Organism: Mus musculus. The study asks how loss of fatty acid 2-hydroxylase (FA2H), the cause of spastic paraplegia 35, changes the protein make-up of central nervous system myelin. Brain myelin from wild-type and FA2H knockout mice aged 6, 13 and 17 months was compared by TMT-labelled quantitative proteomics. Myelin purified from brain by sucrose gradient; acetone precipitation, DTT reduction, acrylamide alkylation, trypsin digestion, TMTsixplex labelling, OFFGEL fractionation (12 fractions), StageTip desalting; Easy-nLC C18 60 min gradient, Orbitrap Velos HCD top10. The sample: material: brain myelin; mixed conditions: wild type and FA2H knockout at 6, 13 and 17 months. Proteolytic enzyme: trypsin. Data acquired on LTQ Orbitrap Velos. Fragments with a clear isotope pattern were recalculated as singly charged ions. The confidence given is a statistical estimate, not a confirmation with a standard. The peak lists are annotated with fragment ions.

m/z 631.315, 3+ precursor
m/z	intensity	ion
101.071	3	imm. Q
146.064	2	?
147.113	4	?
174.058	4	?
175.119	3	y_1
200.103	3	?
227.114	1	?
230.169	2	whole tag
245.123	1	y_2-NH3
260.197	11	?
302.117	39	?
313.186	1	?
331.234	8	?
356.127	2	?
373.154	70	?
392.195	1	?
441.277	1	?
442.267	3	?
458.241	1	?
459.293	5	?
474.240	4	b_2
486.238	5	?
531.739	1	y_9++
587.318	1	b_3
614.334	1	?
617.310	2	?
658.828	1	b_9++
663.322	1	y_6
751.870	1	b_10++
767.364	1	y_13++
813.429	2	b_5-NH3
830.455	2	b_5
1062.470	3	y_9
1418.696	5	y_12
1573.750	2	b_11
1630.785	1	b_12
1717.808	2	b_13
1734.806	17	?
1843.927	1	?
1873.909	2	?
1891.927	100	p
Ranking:
1. (tmt)-EDISRPC(pam)QSWAGSR, probability 90%
Mods: a TMT 6/10/11-plex tag on the N-terminus and propionamide on C7; Elemental formula: C76[13C]4H127N24[15N]O26S; Calculated monoisotopic mass: 1890.9209 Da; Explained intensity: 43%; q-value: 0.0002; Protein match: NMDA receptor synaptonuclear signaling and neuronal migration factor (Nsmf, Q99NF2); Observed mass: 1890.923 Da; Order not fixed by the main ion series: S4-R5, P6-Q8